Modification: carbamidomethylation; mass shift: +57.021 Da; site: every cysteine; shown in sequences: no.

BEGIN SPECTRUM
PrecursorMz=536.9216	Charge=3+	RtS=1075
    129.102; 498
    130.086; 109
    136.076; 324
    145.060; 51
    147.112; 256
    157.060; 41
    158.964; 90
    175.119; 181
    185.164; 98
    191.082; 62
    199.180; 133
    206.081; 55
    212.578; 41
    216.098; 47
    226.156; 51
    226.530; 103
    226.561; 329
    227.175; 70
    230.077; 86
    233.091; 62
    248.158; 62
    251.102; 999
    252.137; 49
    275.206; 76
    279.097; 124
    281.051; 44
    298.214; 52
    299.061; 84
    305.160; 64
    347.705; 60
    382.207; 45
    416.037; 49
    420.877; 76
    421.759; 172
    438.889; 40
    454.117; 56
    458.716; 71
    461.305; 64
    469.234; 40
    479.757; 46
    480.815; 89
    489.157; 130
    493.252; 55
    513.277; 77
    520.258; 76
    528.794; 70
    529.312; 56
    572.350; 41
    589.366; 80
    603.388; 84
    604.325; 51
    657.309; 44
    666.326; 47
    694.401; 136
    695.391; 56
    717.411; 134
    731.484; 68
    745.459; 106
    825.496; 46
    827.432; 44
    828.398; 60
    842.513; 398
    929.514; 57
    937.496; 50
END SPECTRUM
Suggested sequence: DYSGDNDPGVQSVKK, secure
Modifications: none
Chemical formula: C67H105N19O27
Monoisotopic mass: 1607.7427 Da
Precursor mass error: +0.1 ppm
Explained intensity: 51%
Backbone bonds with an ion: 7 of 14
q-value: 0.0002
Order not shown by the fragments: D1-Y2, S3-D7, G9-V10, S12-V13
Fragment matches: 251.102 is a2, 129.102 is y1-H2O, 842.513 is y8, 136.076 is imm(Y), 147.112 is y1, 421.759 is y8^2+, 279.097 is b2, 130.086 is y1-NH3, 745.459 is y7, 230.077 is internal DN, 589.366 is y5, 275.206 is y2, 461.305 is y4, 145.060 is internal SG, 216.098 is internal QS, 825.496 is y8-NH3, 382.207 is internal PGVQ, 657.309 is y13-NH3^2+, 572.350 is y5-NH3

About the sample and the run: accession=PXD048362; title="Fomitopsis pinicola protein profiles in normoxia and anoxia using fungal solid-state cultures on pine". The sample comes from Fomitopsis pinicola. Digestion protease: trypsin. The peptides were measured on Orbitrap Exploris 480.